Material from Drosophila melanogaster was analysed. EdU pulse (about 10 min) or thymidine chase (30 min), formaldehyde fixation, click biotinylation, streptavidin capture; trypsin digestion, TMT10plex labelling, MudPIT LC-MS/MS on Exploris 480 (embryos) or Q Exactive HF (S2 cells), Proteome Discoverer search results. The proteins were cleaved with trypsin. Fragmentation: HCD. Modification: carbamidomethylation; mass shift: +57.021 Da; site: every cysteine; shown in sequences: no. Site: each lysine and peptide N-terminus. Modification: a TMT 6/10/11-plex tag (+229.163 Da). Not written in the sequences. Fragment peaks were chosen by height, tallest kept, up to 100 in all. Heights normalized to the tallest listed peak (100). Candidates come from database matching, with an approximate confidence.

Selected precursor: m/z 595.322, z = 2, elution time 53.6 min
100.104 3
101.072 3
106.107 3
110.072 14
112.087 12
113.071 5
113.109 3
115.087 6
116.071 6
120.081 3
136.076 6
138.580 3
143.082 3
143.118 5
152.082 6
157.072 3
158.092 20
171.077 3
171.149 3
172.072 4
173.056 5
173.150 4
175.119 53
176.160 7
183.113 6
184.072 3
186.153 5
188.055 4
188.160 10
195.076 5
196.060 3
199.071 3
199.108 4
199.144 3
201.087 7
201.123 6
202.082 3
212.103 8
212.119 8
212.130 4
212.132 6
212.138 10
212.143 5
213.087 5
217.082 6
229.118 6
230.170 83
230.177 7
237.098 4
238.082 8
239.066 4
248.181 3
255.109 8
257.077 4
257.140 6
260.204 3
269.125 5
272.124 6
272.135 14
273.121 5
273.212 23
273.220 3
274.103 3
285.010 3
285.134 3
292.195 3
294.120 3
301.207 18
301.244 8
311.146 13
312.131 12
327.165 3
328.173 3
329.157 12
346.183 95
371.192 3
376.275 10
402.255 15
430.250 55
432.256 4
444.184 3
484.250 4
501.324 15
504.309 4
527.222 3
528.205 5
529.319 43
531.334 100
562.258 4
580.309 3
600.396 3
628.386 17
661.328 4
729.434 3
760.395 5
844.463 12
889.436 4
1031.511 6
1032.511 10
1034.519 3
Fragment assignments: y1 175.119, y3 346.183, y5 562.258, y6 661.328, y7 760.395, y8 889.436, b1 301.207, b2 430.250, b3 529.319, b4 628.386, b5 729.434, b6 844.463, y1-17 158.092, y2-17 272.135, y3-18 328.173, y3-17 329.157, y4-17 444.184, y5-17(2+) 273.121, a1 273.212, a2 402.255, a3 501.324, a4 600.396, int. VV-28 171.149, int. GN 172.072, int. DG 173.056, int. VT-18 183.113, int. TD-18 199.071, int. VV 199.144, int. VT 201.123, int. TD 217.082, int. EV 229.118, int. TDG 274.103, imm. R-17 112.087, tag ion 230.170
Suggested sequence: AEVVTDGNR - 99%
Modifications: only the fixed ones | Calculated monoisotopic mass: 1188.6302 Da | Matched intensity: 56% | Cleavages seen: 7 of 8 | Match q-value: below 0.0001 | Protein match: Jumonji, AT rich interactive domain protein 2 (Jarid2, Q9VT00) | Position in protein: 230-238 | Protein's organism: Drosophila melanogaster